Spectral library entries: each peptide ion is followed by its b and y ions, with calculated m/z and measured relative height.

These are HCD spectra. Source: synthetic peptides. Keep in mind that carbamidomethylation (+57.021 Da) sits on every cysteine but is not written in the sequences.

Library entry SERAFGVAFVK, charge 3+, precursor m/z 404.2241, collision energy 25
147.113  17 (y1+); 187.095  2 (b3++); 197.128  2 (y3++); 217.082  3 (b2+); 222.614  2 (b4++); 232.647  8 (y4++);
246.181  24 (y2+); 282.181  5 (y5++); 296.148  3 (b5++); 324.659  4 (b6++); 373.183  8 (b3+); 374.193  3 (b7++);
384.226  1 (y7++); 393.250  29 (y3+); 444.220  15 (b4+); 464.287  100 (y4+); 497.795  20 (y9++); 562.317  14 (y10++);
591.289  14 (b5+); 620.377  38 (y6+); 648.310  84 (b6+); 747.378  18 (b7+); 767.445  2 (y7+); 818.416  4 (b8+);
965.484  2 (b9+)

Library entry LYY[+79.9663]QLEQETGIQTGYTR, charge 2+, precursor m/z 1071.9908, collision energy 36
175.119  37 (y1+); 276.167  22 (y2+); 277.155  73 (b2+); 439.230  7 (y3+); 496.251  44 (y4+); 520.184  94 (b3+);
597.299  51 (y5+); 648.243  65 (b4+); 725.358  65 (y6+); 761.327  6 (b5+); 838.442  15 (y7+); 890.370  5 (b6+);
895.463  86 (y8+); 996.511  100 (y9+); 1125.553  72 (y10+); 1253.612  73 (y11+); 1382.655  82 (y12+); 1495.739  39 (y13+)

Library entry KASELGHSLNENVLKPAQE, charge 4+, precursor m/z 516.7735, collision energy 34
148.060  68 (y1+); 200.139  8 (b2+); 276.119  9 (y2+); 287.171  2 (b3+); 343.198  3 (y6++); 347.156  3 (y3+);
362.193  9 (b7++); 389.532  2 (b11+++); 405.709  23 (b8++); 416.214  11 (b4+); 444.209  60 (y4+); 460.569  1 (b13+++);
462.251  15 (b9++); 519.272  74 (b10++); 529.298  6 (b5+); 572.304  34 (y5+); 573.313  9 (b16+++); 583.794  90 (b11++);
586.320  5 (b6+); 596.992  12 (b17+++); 640.815  100 (b12++); 685.388  46 (y6+); 690.349  28 (b13++); 723.378  10 (b7+);
746.891  10 (b14++); 784.456  5 (y7+); 810.410  5 (b8+); 923.495  6 (b9+); 1037.537  2 (b10+); 1166.580  1 (b11+)

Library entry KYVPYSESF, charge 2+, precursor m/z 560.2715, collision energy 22
166.086  31 (y1+); 253.118  37 (y2+); 292.166  3 (b2+); 382.161  3 (y3+); 391.234  85 (b3+); 434.216  1 (b7++);
469.193  5 (y4+); 477.732  6 (b8++); 488.287  3 (b4+); 632.256  3 (y5+); 651.350  13 (b5+); 729.309  100 (y6+);
738.382  8 (b6+); 828.377  3 (y7+); 867.425  39 (b7+); 954.457  32 (b8+)

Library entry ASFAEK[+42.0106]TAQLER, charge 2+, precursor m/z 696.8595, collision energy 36
159.076  6 (b2+); 175.119  33 (y1+); 304.162  16 (y2+); 306.145  22 (b3+); 377.182  7 (b4+); 417.246  20 (y3+);
444.251  4 (y7++); 506.225  2 (b5+); 545.304  22 (y4+); 616.341  55 (y5+); 717.389  100 (y6+); 887.495  79 (y7+);
1016.537  76 (y8+); 1087.574  59 (y9+); 1234.643  8 (y10+); 1321.675  1 (y11+)

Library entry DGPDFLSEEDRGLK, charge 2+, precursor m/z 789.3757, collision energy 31
147.113  12 (y1+); 173.056  2 (b2+); 260.197  3 (y2+); 270.108  19 (b3+); 317.218  5 (y3+); 385.135  24 (b4+);
467.235  2 (y8++); 473.319  22 (y4+); 523.777  2 (y9++); 532.204  28 (b5+); 588.346  10 (y5+); 597.312  27 (y10++);
645.288  13 (b6+); 654.825  3 (y11++); 659.781  2 (b12++); 703.352  43 (y12++); 717.389  15 (y6+); 731.862  88 (y13++);
846.432  21 (y7+); 933.464  100 (y8+); 990.405  2 (b9+); 1046.548  55 (y9+); 1105.432  2 (b10+); 1193.616  18 (y10+);
1261.533  2 (b11+); 1308.643  8 (y11+); 1318.555  2 (b12+); 1405.696  1 (y12+); 1431.639  4 (b13+)

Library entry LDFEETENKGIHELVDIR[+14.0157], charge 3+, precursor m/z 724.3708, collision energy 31
189.135  6 (y1+); 229.118  19 (b2+); 302.219  100 (y2+); 376.187  8 (b3+); 417.246  3 (y3+); 448.253  10 (y7++);
505.229  4 (b4+); 516.314  4 (y4+); 533.306  3 (y9++); 597.354  4 (y10++); 629.398  11 (y5+); 634.272  2 (b5+);
654.375  10 (y11++); 707.336  4 (b12++); 718.896  8 (y12++); 758.441  14 (y6+); 769.420  33 (y13++); 771.857  7 (b13++);
828.399  2 (b14++); 833.942  37 (y14++); 895.500  14 (y7+); 898.463  28 (y15++); 935.447  19 (b16++); 971.997  22 (y16++);
1008.584  3 (y8+); 1029.510  14 (y17++); 1065.605  14 (y9+); 1163.521  3 (b10+); 1193.700  2 (y10+); 1276.606  5 (b11+)

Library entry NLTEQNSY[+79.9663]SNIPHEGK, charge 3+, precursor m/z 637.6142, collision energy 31
147.113  5 (y1+); 204.134  9 (y2+); 228.134  18 (b2+); 284.148  5 (y5++); 329.182  3 (b3+); 333.177  11 (y3+);
470.236  7 (y4+); 567.289  100 (y5+); 606.258  4 (y10++); 663.280  4 (y11++); 680.373  6 (y6+); 727.309  3 (y12++);
791.830  1 (y13++); 794.416  2 (y7+); 842.354  13 (y14++); 881.448  10 (y8+); 1117.420  6 (b9+); 1124.477  7 (y9+);
1211.509  6 (y10+); 1325.552  6 (y11+)

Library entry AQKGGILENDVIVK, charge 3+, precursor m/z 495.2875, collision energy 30
147.113  29 (y1+); 200.103  14 (b2+); 246.181  35 (y2+); 334.708  6 (b7++); 359.265  27 (y3+); 385.219  3 (b4+);
442.241  24 (b5+); 458.334  21 (y4+); 465.269  12 (y8++); 555.325  100 (b6+); 573.361  20 (y5+); 642.880  31 (y12++);
668.409  28 (b7+); 687.404  95 (y6+); 706.909  5 (y13++); 816.446  87 (y7+); 929.530  13 (y8+); 1026.521  5 (b10+);
1156.657  3 (y11+)

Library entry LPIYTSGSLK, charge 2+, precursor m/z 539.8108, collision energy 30
147.113  4 (y1+); 211.144  36 (b2+); 260.197  1 (y2+); 324.228  4 (b3+); 404.250  2 (y4+); 483.269  100 (y9++);
487.292  2 (b4+); 491.282  7 (y5+); 592.330  19 (y6+); 755.393  66 (y7+); 819.425  1 (b8+); 868.477  35 (y8+);
965.530  15 (y9+)

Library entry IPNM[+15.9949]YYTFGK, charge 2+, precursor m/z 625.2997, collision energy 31
147.113  7 (y1+); 204.134  18 (y2+); 211.144  4 (b2+); 325.187  1 (b3+); 351.203  10 (y3+); 452.250  12 (y4+);
472.222  2 (b4+); 520.231  3 (y8++); 568.758  100 (y9++); 615.314  13 (y5+); 635.286  2 (b5+); 778.377  14 (y6+);
899.397  1 (b7+); 925.412  10 (y7+); 1039.455  19 (y8+); 1136.508  8 (y9+)

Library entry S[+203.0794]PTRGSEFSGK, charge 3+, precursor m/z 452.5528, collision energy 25
147.113  66 (y1+); 204.134  100 (y2+); 291.166  80 (y3+); 438.235  72 (y4+); 484.743  35 (y9++); 533.270  54 (y10++);
567.277  13 (y5+); 711.331  18 (y7+); 968.480  5 (y9+)

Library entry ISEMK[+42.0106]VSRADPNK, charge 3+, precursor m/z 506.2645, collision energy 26
147.113  2 (y1+); 201.123  8 (b2+); 261.156  1 (y2+); 358.208  22 (y3+); 394.206  2 (y7++); 443.741  2 (y8++);
528.793  4 (y9++); 580.292  2 (b10++); 594.314  14 (y10++); 658.835  42 (y11++); 702.351  100 (y12++); 787.406  1 (y7+);
886.474  1 (y8+)

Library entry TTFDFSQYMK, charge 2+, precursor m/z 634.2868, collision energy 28
147.113  9 (y1+); 203.103  39 (b2+); 278.153  6 (y2+); 441.217  7 (y3+); 465.198  5 (b4+); 533.239  8 (y8++);
569.275  4 (y4+); 656.307  25 (y5+); 803.376  37 (y6+); 918.403  60 (y7+); 1065.471  100 (y8+); 1166.519  8 (y9+)